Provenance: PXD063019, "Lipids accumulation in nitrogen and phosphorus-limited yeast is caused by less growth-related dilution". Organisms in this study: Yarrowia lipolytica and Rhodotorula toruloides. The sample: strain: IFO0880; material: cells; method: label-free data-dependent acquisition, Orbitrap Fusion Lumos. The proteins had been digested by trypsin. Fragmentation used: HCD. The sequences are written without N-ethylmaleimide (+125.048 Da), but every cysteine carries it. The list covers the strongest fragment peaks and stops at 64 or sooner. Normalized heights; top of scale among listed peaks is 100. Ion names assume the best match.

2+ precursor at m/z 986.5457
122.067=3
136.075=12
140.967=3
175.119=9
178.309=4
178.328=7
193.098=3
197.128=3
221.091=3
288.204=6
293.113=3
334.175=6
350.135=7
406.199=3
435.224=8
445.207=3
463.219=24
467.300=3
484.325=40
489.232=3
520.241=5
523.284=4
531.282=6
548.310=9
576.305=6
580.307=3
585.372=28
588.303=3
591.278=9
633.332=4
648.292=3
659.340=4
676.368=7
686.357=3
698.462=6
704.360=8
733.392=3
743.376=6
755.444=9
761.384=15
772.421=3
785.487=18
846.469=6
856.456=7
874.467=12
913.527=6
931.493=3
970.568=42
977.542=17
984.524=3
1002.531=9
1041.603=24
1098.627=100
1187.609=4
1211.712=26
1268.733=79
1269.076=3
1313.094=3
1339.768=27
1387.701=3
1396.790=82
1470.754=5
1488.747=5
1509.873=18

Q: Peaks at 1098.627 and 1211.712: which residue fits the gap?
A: The spacing comes out at 113.085. That corresponds to leucine or isoleucine (L/I), residue mass 113.084.

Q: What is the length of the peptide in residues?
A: Its length is 20 residues.

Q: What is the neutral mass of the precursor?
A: (m/z − 1.00728) × 2 = 1971.077 Da.

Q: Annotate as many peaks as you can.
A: 136.075 imm. Y | 175.119 y1 | 193.098 int. GY-CO | 197.128 int. PV | 221.091 int. GY | 288.204 y2 | 293.113 int. YE | 334.175 b3 | 350.135 int. GYE | 406.199 int. YEL | 435.224 a4 | 445.207 b4-H2O | 463.219 b4 | 467.300 y4-NH3 | 484.325 y4 | 548.310 a5 | 576.305 b5 | 585.372 y5 | 633.332 b6 | 676.368 a7 | 686.357 b7-H2O | 698.462 y6 | 704.360 b7 | 733.392 a8 | 743.376 b8-H2O | 755.444 y16++ | 761.384 b8 | 785.487 y7 | 846.469 a9 | 856.456 b9-H2O | 874.467 b9 | 931.493 b10 | 970.568 y9 | 977.542 precursor-H2O++ | 984.524 b11-H2O | 1002.531 b11 | 1041.603 y10 | 1098.627 y11 | 1187.609 b13 | 1211.712 y12 | 1268.733 y13 | 1339.768 y14 | 1396.790 y15 | 1470.754 b16-H2O | 1509.873 y16

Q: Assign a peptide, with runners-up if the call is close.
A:
  LGYELGAGLGAGQSITPVLR	99%

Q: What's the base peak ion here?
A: m/z 1098.627 represents y11, namely the last 11 residues (GAGQSITPVLR), charge 1+.

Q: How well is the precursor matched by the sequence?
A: The calculated m/z equals 986.5467; accordingly, the error equals -1.1 ppm.

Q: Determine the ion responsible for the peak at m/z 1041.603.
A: Identity of m/z 1041.603: y10 - the last 10 residues (AGQSITPVLR), charge 1+.

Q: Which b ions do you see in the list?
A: b3, b4, b5, b6, b7, b8, b9, b10, b11 and b13.